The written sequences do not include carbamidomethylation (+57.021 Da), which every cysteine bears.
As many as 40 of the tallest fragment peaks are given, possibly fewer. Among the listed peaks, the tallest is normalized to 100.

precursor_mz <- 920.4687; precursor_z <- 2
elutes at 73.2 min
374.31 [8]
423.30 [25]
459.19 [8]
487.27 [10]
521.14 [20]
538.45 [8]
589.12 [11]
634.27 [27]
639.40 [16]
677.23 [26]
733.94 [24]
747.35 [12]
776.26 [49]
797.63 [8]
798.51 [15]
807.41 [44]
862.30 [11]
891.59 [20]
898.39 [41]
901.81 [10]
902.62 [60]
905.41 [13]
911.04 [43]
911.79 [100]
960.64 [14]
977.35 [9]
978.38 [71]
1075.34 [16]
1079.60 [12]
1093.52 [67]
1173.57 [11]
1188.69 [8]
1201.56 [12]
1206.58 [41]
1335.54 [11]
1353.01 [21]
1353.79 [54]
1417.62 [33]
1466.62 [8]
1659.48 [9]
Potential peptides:
  ILFIFIDSDHTDNQR[Label:13C(6)]	0.99
Calculated mass: 1838.9258 Da
Mass error: -1.6 ppm
Intensity explained: 73%
From protein: Protein disulfide-isomerase (P4hb, P09103)
Residues: 288-302
Order taken from the database: T11-D12, N13-R15
Annotation: 423.30 -> y3, 639.40 -> y5, 776.26 -> y6, 891.59 -> y7, 978.38 -> y8, 1093.52 -> y9, 1206.58 -> y10, 1353.79 -> y11, 677.23 -> y11++, 1466.62 -> y12, 733.94 -> y12++, 807.41 -> y13++, 374.31 -> b3, 487.27 -> b4, 634.27 -> b5, 747.35 -> b6, 862.30 -> b7, 1201.56 -> b10, 1417.62 -> b12, 521.14 -> y4-NH3, 1075.34 -> y9-H2O, 1335.54 -> y11-H2O, 798.51 -> y13-H2O++, 459.19 -> a4, 1173.57 -> a10, 911.79 -> p-H2O++

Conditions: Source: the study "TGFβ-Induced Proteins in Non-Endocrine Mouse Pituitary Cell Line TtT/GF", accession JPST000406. The sample originates from Mus musculus. Sample details: strain: TtT/GF; material: cultured cells; silac mix: vehicle (light) and SB431542 TGFβ receptor I inhibitor (heavy); fraction: fraction 3. Digestion: trypsin. Acquired on LTQ Orbitrap. MS2 resolution: low (0.5 m/z tolerance).